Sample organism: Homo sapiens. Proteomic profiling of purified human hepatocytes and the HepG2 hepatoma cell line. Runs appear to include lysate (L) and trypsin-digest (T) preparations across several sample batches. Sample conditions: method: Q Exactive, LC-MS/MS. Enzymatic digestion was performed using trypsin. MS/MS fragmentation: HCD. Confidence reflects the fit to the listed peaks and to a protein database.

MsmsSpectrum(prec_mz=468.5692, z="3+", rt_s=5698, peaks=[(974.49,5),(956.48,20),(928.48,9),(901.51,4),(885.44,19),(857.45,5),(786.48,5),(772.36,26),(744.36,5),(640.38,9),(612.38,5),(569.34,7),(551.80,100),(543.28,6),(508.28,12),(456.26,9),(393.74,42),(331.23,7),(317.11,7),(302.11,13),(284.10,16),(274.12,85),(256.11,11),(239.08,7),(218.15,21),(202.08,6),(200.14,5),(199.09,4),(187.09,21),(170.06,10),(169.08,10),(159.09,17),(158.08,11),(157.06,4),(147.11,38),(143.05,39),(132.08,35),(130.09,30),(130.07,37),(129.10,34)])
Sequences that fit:
1. DWSNDVRAELAK - confident, 99%
Formula: C60H94N18O21; Explained intensity: 60%; Bond coverage: 7 of 11; Source protein: DNA-dependent protein kinase catalytic subunit (PRKDC, P78527); Protein's organism: Homo sapiens; Neutral mass: 1402.686 Da
Peak labels: 551.80 y10(2+), 274.12 a2, 393.74 y7(2+), 147.11 y1, 129.10 y1-H2O, 130.09 y1-NH3, 218.15 y2, 159.09 immonium W, 284.10 b2-H2O, 302.11 b2, 508.28 y9(2+), 456.26 int VRAE, 331.23 y3, 317.11 int SND, 202.08 int SN, 543.28 y10-NH3(2+), 786.48 y7, 200.14 y2-H2O, 901.51 y8